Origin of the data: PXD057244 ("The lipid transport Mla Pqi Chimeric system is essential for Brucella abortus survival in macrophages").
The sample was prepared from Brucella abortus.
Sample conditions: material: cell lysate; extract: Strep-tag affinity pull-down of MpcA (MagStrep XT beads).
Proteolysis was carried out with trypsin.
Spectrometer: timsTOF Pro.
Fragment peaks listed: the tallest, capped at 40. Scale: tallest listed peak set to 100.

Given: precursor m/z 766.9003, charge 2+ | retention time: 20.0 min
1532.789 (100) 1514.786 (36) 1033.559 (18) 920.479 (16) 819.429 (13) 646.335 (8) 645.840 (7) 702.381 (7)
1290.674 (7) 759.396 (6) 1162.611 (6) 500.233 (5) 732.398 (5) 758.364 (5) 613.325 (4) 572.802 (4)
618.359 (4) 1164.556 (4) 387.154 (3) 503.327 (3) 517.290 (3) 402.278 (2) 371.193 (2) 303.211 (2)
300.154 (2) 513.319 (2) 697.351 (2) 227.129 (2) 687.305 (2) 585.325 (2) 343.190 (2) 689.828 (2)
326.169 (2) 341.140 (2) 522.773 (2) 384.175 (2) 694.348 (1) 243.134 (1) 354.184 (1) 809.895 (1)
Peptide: EIGAELTSNDTVRK
Confidence in the match: secure
Elemental formula: C63H109N19O25 | Monoisotopic mass: 1531.7842 Da | Precursor mass error: +1.2 ppm | Bond coverage: 12 of 13 | Protein: GabD, succinate-semialdehyde dehydrogenase (gabD, Q57BN6) | Taxon: Brucella abortus | Measured neutral mass: 1531.786 Da | Order taken from the database: R13-K14
Matched peaks: 303.21 (y2+); 402.28 (y3+); 503.33 (y4+); 618.36 (y5+); 732.40 (y6+); 819.43 (y7+); 920.48 (y8+); 1033.56 (y9+); 517.29 (y9++); 1162.61 (y10+); 1290.67 (y12+); 645.84 (y12++); 702.38 (y13++); 243.13 (b2+); 300.15 (b3+); 371.19 (b4+); 500.23 (b5+); 613.33 (b6+); 572.80 (y10-H2O++); 585.33 (a6+); 1532.79 (precursor+)